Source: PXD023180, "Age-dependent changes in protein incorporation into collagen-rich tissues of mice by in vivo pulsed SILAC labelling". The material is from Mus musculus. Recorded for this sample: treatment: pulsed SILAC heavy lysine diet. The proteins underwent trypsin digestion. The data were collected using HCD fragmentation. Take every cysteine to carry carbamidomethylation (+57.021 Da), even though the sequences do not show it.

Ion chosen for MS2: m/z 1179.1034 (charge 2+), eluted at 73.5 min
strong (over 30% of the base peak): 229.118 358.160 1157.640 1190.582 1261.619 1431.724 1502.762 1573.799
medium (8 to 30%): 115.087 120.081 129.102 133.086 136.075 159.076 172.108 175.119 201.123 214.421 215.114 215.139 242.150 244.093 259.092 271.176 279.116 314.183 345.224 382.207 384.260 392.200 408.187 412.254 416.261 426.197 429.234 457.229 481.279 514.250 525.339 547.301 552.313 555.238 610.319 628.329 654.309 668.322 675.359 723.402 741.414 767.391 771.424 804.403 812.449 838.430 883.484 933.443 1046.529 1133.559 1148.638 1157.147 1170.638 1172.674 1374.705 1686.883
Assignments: y14 = 1431.72, y11 = 1190.58, y12 = 1261.62, b3 = 358.16, y15 = 1502.76, y16 = 1573.80, b2 = 229.12, y1 = 175.12, y3 = 345.22, y17 = 1686.88, y8 = 933.44, y7 = 804.40, a2 = 201.12, y13 = 1374.71, b4 = 457.23, y4 = 416.26, y6 = 675.36, y10 = 1133.56, AGL internal = 242.15, y2-NH3 = 271.18, y9 = 1046.53, y5 = 547.30, VGR(+0.98) internal = 314.18, b6-NH3 = 654.31, b8-NH3 = 838.43, a4 = 429.23, EE internal = 259.09, b7-NH3 = 767.39, b5 = 514.25, GR(+0.98) internal = 215.11
Call: VEEVGR(+0.98)LAAGLAGSLEEQMAGLR
Reliability: 90%
Modified residues: citrullination on R6; Calculated mass: 2356.2057 Da; Error: -5.7 ppm; Explained intensity: 69%; Bond coverage: 20 of 22; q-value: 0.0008; Source protein: Alpha-actinin-3 (Actn3, O88990); Taxon: Mus musculus